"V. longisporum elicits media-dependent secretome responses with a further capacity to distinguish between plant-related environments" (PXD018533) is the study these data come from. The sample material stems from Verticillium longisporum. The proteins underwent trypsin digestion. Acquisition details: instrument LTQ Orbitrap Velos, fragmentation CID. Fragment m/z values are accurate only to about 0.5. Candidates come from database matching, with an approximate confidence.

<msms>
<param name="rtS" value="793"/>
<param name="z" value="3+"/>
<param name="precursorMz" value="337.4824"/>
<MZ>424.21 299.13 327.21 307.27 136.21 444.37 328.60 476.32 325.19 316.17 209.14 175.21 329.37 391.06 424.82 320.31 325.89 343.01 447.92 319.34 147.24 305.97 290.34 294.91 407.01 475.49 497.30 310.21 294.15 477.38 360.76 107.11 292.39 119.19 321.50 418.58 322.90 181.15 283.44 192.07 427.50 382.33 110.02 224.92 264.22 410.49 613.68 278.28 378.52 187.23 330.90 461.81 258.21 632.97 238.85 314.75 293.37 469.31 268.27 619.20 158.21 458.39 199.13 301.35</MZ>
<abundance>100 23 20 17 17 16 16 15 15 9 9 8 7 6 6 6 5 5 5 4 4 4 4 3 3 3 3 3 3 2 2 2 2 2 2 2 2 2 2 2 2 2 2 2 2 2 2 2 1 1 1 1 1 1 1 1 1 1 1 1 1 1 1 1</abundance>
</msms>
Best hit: YYAHDADR (confidence 99%)
Calculated monoisotopic mass: 1009.4254 Da
Mass error: +0.0 ppm
Explained intensity: 53%
Cleavage: one end was not made by the enzyme
Peak labels:
136.21: immonium Y
175.21: y1
290.34: y2
299.13: a2
307.27: y5²⁺
325.89: b5²⁺
327.21: b2
424.21: y7²⁺
476.32: y4
477.38: y4 13C